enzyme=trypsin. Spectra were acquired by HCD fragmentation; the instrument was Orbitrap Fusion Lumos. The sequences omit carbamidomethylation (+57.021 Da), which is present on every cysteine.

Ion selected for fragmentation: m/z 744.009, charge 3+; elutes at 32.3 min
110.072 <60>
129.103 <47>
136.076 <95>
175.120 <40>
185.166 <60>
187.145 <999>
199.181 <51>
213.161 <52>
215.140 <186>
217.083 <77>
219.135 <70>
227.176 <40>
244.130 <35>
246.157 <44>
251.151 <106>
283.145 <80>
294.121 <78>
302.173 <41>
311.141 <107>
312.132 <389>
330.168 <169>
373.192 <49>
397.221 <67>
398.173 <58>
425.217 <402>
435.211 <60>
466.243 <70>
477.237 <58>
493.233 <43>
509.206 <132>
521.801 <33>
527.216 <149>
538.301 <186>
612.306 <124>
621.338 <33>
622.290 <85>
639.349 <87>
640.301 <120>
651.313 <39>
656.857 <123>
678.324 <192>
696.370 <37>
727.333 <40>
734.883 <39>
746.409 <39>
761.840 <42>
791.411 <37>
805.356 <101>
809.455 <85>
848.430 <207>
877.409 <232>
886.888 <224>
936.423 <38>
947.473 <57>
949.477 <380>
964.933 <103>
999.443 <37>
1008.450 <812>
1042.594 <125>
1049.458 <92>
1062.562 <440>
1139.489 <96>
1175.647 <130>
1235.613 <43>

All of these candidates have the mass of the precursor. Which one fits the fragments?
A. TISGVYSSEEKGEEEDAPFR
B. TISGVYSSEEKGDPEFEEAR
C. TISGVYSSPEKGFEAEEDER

Answer: B

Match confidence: 99%
Peak labels: 175.120 = y1, 246.157 = y2, 651.313 = y5, 877.409 = y7, 1049.458 = y9, 761.840 = y13++, 805.356 = y14++, 886.888 = y15++, 936.423 = y16++, 964.933 = y17++, 1008.450 = y18++, 215.140 = b2, 302.173 = b3, 999.443 = y18-H2O++, 187.145 = a2, 244.130 = internal SGV, 136.076 = imm(Y)